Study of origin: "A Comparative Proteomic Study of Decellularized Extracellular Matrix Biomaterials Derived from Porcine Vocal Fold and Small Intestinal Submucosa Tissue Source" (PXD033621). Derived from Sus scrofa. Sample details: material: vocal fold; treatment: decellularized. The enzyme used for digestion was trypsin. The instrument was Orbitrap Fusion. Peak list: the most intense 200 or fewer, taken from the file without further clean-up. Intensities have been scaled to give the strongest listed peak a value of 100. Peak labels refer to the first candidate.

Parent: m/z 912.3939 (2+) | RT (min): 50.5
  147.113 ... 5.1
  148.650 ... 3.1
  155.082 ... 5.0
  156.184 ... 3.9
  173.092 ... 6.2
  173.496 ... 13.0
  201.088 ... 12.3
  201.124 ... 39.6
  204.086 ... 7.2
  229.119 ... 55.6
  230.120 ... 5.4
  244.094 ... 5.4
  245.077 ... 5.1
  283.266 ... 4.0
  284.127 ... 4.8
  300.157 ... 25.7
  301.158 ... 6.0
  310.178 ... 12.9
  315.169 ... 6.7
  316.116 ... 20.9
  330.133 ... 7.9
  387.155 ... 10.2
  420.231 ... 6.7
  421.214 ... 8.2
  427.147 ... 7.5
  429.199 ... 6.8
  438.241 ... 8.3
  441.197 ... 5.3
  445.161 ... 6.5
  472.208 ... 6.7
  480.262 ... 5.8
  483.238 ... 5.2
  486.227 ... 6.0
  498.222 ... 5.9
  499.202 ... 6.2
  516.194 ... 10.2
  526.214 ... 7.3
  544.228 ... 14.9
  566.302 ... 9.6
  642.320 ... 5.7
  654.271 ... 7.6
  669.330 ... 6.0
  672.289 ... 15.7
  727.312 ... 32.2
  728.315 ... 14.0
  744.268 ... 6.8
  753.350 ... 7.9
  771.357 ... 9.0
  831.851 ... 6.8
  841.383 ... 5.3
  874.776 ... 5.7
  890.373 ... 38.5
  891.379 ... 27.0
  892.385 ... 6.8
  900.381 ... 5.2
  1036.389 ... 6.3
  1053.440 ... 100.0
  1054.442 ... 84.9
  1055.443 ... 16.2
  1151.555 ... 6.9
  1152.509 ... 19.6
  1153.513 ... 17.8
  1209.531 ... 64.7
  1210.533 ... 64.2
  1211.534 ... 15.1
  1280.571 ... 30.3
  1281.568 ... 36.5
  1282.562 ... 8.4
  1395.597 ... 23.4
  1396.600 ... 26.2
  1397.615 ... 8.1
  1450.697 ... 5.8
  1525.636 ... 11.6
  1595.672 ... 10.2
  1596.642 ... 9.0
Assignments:
ion	m/z
y1 +K	147.113
y2 +Y	310.178
y3 +Q	438.241
y4 +Q	566.302
y5 +C[+58.0055]	727.312
y6 +Y	890.373
y7 +Y	1053.440
y8 +V	1152.509
y9 +G	1209.531
y10 +A	1280.571
y11 +D	1395.597
y13 +AE	1595.672
b2 +VE	229.119
b3 +A	300.157
b4 +E	429.199
b5 +D	544.228
b7 +AG	672.289
b8 +V	771.357
y3-NH3	421.214
b5-H2O	526.214
b7-H2O	654.271
b8-H2O	753.350
a2	201.124
int. EA-CO	173.092
int. EA	201.088
int. DAG	244.094
int. ED	245.077
int. AED	316.116
int. EAE	330.133
int. AEDA	387.155
int. EAED	445.161
b2 isotope	230.120
b3 isotope	301.158
y5 isotope	728.315
y6 isotope	891.379
y6 2nd isotope	892.385
y7 isotope	1054.442
y7 2nd isotope	1055.443
y8 isotope	1153.513
y9 isotope	1210.533
y9 2nd isotope	1211.534
y10 isotope	1281.568
y10 2nd isotope	1282.562
y11 isotope	1396.600
y11 2nd isotope	1397.615
Candidates, best first: {"VEAEDAGVYYC[+58.0055]QQYK": 0.99}
Modifications: carboxymethylation on C11 | Mass error: +0.7 ppm | Intensity explained: 83% | Bond coverage: 13 of 14 | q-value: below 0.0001 | Observed mass: 1822.773 Da | Stretches of unproven order: V1-E2